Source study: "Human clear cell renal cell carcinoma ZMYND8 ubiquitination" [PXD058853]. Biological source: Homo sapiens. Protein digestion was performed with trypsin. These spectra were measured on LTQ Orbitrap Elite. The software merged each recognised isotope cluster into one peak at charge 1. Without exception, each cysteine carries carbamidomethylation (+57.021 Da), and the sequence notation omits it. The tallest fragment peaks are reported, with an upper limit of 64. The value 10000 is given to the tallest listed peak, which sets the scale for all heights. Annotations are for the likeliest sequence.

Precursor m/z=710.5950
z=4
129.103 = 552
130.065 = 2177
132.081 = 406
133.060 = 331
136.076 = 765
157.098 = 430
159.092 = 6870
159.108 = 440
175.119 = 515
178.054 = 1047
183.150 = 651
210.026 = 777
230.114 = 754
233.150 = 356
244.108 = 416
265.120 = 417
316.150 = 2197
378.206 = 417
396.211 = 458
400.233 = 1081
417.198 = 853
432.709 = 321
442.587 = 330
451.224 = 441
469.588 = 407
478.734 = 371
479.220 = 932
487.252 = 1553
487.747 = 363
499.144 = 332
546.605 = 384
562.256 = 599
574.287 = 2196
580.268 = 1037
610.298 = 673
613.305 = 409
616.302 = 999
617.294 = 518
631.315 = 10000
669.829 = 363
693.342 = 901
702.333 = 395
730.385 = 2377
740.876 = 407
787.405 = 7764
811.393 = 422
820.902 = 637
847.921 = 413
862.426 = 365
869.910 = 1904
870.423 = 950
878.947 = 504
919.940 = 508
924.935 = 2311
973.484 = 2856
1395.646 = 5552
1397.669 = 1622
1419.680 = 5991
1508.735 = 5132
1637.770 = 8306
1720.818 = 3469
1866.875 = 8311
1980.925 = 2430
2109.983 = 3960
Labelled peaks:
y1 +R: 175.119
y3 +PQ: 400.233
y5 +SS: 574.287
y6 +G: 631.315
y7 +V: 730.385
y8 +G: 787.405
y9 +W: 973.484
y9(2+): 487.252
b5: 616.302
b12: 1395.646
b13 +L: 1508.735
b14 +E: 1637.770
b15(2+) +T: 869.910
b16 +Q: 1866.875
b18 +WG: 2109.983
y6-H2O: 613.305
y9-NH3(2+): 478.734
b15-H2O: 1720.818
b16-H2O(2+): 924.935
a2: 183.150
internal GV-CO: 129.103
internal GV: 157.098
internal TQ: 230.114
internal WG: 244.108
immonium W: 159.092
Proposed peptides:
1) PIMHHPPNQIDDLETQWGVGSSPQR | 0.98
Mods: none
Chemical formula: C123H187N37O39S
Monoisotopic mass: 2838.3508 Da
Precursor error: +0.0 ppm
Share of listed intensity explained: 71%
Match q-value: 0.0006
Neutral mass: 2838.351 Da